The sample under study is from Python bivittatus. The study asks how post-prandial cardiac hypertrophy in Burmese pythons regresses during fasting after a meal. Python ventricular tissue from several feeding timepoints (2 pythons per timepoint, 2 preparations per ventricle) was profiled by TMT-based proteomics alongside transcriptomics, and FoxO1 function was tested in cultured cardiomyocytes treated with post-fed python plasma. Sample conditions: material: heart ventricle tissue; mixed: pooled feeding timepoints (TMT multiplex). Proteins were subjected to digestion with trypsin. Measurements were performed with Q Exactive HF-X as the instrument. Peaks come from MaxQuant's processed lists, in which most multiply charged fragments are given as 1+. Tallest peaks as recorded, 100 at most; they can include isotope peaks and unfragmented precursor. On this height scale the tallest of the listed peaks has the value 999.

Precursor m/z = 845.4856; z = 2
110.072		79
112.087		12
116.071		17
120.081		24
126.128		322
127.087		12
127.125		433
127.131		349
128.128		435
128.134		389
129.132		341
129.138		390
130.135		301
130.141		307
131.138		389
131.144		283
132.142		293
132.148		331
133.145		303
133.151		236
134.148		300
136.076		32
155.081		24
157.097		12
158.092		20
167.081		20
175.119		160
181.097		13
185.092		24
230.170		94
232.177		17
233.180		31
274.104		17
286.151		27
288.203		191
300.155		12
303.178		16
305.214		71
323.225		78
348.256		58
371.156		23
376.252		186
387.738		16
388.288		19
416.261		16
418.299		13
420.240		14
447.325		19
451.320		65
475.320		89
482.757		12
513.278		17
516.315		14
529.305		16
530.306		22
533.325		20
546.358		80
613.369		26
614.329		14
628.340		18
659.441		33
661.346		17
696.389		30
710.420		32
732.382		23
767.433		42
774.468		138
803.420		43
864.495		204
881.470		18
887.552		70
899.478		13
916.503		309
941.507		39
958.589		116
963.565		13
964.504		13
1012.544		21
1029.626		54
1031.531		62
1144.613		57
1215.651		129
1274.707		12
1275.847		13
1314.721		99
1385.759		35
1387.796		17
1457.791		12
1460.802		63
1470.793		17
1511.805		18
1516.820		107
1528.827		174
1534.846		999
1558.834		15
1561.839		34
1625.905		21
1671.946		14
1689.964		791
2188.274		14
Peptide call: [TMTpro]-AVALDLAAMNIQR
Probability correct: 99%
Also possible: n/a
Mods: a TMTpro tag on the N-terminus | Precursor error: -0.1 ppm | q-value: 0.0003 | Protein's organism: Python bivittatus | Neutral mass: 1688.957 Da
Peak identities:
175.119: y_1
303.178: y_2
416.261: y_3
530.306: y_4
661.346: y_5
732.382: y_6
803.420: y_7
916.503: y_8
1031.531: y_9
1144.613: y_10
1215.651: y_11
1314.721: y_12
376.252: b_1
475.320: b_2
546.358: b_3
659.441: b_4
774.468: b_5
887.552: b_6
958.589: b_7
1029.626: b_8
1274.707: b_10
1387.796: b_11
158.092: y_1-NH3
286.151: y_2-NH3
513.278: y_4-NH3
899.478: y_8-NH3
348.256: a_1
447.325: a_2
1689.964: parent
300.155: int(ALD)
112.087: imm R-NH3
305.214: intact tag
126.128: reporter
127.125: reporter
127.131: reporter
128.128: reporter
128.134: reporter
129.132: reporter
129.138: reporter
130.135: reporter
130.141: reporter
131.138: reporter
131.144: reporter
132.142: reporter
132.148: reporter
133.145: reporter
133.151: reporter
134.148: reporter